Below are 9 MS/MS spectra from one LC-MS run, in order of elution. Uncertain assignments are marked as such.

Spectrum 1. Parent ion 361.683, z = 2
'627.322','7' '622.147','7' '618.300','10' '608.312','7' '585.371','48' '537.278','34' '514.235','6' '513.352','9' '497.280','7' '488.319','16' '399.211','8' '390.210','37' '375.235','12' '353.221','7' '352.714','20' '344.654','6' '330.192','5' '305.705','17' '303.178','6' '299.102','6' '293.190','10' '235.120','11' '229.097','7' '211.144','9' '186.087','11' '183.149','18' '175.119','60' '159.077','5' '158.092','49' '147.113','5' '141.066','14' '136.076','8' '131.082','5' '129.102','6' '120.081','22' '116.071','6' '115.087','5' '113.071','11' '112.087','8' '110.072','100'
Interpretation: GGAAYAGR
Certainty: tentative
Not ruled out: none found
Assignments: {"y1": 175.119, "y3": 303.178, "y5": 537.278, "y6": 608.312, "b3": 186.087, "a3": 158.092, "Imm-R-NH3": 112.087, "Imm-Y": 136.076}

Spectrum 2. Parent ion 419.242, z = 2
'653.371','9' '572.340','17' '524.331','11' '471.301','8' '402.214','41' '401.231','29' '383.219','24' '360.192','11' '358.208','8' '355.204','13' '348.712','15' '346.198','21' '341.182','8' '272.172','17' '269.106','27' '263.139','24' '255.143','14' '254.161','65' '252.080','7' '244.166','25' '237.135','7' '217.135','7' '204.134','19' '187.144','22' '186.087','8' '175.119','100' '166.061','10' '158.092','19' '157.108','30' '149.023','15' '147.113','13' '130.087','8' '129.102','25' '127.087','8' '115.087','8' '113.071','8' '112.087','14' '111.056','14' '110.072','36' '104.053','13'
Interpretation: unassigned

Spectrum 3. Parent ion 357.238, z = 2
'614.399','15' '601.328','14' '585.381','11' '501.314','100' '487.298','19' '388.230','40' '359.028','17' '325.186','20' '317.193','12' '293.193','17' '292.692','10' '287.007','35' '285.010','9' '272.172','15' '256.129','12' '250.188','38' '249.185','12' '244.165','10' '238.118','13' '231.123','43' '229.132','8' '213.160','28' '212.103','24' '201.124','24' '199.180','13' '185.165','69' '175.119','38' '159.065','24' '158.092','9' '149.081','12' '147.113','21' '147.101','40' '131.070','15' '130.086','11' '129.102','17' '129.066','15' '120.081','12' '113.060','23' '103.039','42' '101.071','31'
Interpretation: VLLAAAR
Certainty: fairly confident
Not ruled out: none found
PTMs: none; Elemental formula: C32H60N10O8; Monoisotopic mass: 712.4596 Da
Assignments: {"y1": 175.119, "y3": 317.193, "y4": 388.230, "y5": 501.314, "y6": 614.399, "b2": 213.160, "y1-NH3": 158.092, "y2-NH3": 229.132, "a2": 185.165}

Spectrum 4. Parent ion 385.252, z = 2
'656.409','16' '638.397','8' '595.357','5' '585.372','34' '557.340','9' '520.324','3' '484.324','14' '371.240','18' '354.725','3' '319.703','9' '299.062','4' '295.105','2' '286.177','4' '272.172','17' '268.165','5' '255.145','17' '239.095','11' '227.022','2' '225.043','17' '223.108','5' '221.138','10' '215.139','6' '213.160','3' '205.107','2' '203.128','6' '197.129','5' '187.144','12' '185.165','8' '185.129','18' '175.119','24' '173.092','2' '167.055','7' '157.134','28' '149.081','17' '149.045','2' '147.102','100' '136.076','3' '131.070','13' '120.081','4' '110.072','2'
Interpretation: LATLVPR
Certainty: fairly confident
Not ruled out: none found
PTMs: none; Elemental formula: C35H64N10O9; Monoisotopic mass: 768.4858 Da
Assignments: {"y1": 175.119, "y2": 272.172, "y3": 371.240, "y4": 484.324, "y5": 585.372, "y6": 656.409, "b2": 185.129, "b3": 286.177, "y2-NH3": 255.145, "y6-H2O": 638.397, "y6-H2O^2+": 319.703, "b3-H2O": 268.165, "a2": 157.134, "internal-AT": 173.092, "internal-LV-CO": 185.165, "internal-TL-CO": 187.144, "internal-VP": 197.129, "internal-LV": 213.160, "internal-TL": 215.139}

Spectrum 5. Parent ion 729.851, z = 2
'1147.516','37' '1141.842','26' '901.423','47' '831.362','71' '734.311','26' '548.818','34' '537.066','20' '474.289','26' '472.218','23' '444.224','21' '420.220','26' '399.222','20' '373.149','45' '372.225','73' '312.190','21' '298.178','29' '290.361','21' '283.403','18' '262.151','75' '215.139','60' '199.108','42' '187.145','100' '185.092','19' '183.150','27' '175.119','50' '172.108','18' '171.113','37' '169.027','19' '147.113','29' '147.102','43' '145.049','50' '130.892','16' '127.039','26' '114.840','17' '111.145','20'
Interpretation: TPISQTPPEMDSR
Certainty: fairly confident
Not ruled out: none found
PTMs: none; Elemental formula: C60H99N17O23S; Monoisotopic mass: 1457.6820 Da; Protein match: Ion transport domain-containing protein (CHLRE_06g278226v5, A0A2K3DP89)
Assignments: {"y1": 175.119, "y2": 262.151, "y6": 734.311, "y7": 831.362, "y10": 1147.516, "b2": 199.108, "b3": 312.190, "b4": 399.222, "a2": 171.113, "internal-PIS": 298.178}

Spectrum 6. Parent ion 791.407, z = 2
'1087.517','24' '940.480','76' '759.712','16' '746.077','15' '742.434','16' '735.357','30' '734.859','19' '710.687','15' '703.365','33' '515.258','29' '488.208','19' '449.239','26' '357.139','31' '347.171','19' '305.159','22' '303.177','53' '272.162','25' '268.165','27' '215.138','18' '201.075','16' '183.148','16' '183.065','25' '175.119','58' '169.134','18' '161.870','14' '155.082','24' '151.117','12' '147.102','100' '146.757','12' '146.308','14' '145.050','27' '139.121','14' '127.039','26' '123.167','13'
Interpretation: IPGLNM[Oxidation]PASAVPDAGR
Certainty: fairly confident
Not ruled out: none found
PTMs: oxidation on M6; Elemental formula: C67H112N20O22S; Monoisotopic mass: 1580.7981 Da; Protein match: Pherophorin domain-containing protein (CHLRE_17g710300v5, A0A2K3CPL3)
Assignments: {"y1": 175.119, "y3": 303.177, "y5": 515.258, "y10": 940.480, "y11": 1087.517, "y15^2+": 734.859, "b3": 268.165, "a2": 183.148, "y15^2+ 13C": 735.357}

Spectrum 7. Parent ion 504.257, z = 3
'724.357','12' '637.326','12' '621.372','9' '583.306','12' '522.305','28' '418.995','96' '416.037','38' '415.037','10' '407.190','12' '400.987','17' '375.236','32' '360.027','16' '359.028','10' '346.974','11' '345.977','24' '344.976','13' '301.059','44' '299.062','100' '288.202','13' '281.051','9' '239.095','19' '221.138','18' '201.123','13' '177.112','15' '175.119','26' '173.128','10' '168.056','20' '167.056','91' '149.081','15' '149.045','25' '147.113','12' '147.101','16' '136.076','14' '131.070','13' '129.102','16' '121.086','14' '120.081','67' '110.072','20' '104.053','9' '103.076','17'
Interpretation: unknown

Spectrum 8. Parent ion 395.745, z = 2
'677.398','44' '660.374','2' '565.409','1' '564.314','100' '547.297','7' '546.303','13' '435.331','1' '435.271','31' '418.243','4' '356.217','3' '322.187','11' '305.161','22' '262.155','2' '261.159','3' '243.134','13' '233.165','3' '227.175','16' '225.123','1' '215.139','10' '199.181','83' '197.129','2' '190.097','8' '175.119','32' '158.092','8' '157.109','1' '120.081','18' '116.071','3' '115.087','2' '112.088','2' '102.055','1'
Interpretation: LLSSKSR
Certainty: tentative
Not ruled out: none found
Assignments: {"y1": 175.119, "y2": 262.155, "y5": 564.314, "y6": 677.398, "b2": 227.175, "y1-H2O": 157.109, "y1-NH3": 158.092, "y5-H2O": 546.303, "y5-NH3": 547.297, "y6-NH3": 660.374, "a2": 199.181, "Imm-R-NH3": 112.088}

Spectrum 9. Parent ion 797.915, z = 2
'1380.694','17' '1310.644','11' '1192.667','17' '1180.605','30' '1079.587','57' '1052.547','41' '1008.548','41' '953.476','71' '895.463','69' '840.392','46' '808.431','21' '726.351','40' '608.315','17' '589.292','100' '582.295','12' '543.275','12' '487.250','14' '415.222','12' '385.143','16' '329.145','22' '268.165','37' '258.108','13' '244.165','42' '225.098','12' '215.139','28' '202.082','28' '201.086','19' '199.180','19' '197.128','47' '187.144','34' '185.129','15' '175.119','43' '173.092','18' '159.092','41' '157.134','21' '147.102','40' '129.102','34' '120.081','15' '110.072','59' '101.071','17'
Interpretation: SNNSLAISTVTGFAGR
Certainty: confident
Not ruled out: none found
PTMs: none; Elemental formula: C67H111N21O24; Monoisotopic mass: 1593.8111 Da; Protein match: Uncharacterized protein (CHLRE_01g025400v5, A0A2K3E6E5)
Assignments: {"y1": 175.119, "y6": 608.315, "y8": 808.431, "y9": 895.463, "y10": 1008.548, "y11": 1079.587, "y12": 1192.667, "b2": 202.082, "b4-H2O": 385.143, "Imm-F": 120.081}
Likely also present: LTAEQVLNHPWMR, charge 2, m/z 797.91; its peaks: b2 215.139, b4 415.222, b5 543.275, y4 589.292, y5 726.351, y6 840.392, y7 953.476, y8 1052.547, y9 1180.605

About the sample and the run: Source organism: Chlamydomonas reinhardtii. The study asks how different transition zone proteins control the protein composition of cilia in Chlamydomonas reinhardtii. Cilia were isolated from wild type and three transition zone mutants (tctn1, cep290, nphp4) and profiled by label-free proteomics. Sample details: strain: 21gr (CC-1690, mt+); genotype: wild type; material: cilia. The digesting enzyme was trypsin. These are HCD spectra acquired on Q Exactive HF.